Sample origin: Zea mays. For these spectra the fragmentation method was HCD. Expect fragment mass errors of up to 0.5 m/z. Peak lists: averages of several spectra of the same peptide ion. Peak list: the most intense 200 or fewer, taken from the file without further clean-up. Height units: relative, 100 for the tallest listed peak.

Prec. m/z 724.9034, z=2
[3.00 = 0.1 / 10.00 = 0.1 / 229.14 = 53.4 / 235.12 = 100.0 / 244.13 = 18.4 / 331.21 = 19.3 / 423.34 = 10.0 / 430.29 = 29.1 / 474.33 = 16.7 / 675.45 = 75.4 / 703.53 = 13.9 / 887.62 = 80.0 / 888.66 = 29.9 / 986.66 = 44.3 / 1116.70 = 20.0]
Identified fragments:
y4	474.33
y6 +SN	675.45
y8 +LV	887.62
y9 +V	986.66
b2 +AY	235.12
y2-NH3	229.14
y8 isotope	888.66
Matches:
1. AYVEVLVSNEVVK (highly likely)
Mods: none
Cleavages seen: 5 of 12